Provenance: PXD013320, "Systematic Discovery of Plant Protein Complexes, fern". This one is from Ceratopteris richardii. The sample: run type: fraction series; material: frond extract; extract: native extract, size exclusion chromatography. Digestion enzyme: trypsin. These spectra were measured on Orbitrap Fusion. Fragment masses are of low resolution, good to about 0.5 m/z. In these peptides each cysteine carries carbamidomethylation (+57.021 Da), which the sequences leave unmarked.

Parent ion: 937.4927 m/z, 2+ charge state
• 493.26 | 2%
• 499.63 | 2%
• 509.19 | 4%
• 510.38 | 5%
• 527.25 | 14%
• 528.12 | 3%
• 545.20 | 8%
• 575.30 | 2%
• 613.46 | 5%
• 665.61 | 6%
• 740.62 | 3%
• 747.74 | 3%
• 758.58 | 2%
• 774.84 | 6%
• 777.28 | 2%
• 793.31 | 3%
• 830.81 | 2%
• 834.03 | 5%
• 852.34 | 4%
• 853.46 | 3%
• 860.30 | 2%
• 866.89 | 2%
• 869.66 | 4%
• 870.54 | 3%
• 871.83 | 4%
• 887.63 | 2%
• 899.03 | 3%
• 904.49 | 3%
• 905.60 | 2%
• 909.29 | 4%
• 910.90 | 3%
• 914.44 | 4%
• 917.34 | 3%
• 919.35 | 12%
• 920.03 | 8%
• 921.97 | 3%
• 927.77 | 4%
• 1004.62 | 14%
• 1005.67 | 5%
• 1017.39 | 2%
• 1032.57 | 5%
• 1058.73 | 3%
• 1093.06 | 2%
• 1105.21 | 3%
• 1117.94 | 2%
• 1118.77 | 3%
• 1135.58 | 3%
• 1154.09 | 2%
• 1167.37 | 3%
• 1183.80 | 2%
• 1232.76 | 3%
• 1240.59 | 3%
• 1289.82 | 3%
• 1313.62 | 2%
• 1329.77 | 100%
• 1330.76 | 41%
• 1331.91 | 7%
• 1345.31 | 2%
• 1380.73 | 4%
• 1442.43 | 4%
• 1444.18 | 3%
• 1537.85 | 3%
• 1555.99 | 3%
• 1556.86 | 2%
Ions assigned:
1329.77  y_13
1330.76  y_13 13C
1004.62  y_10
527.25  b_5-H2O
545.20  b_5
613.46  y_6-NH3
1005.67  y_10 13C
852.34  b_8-H2O
1555.99  b_15
1537.85  b_15-H2O
1232.76  y_12
1556.86  b_15 13C
ID: SNETLPDLGSTEVLVATK (90%)
Modified residues: none | Chemical formula: C80H136N20O31 | Theoretical neutral mass: 1872.9680 Da | Explained intensity: 53% | Protein match: Enoyl reductase (ER) domain-containing protein (KP509_03G028300, A0A8T2UYE3) | Taxon: Ceratopteris richardii | Measured neutral mass: 1872.971 Da | Order not shown by the fragments: S1-L5, D7-L8, G9-V15, A16-K18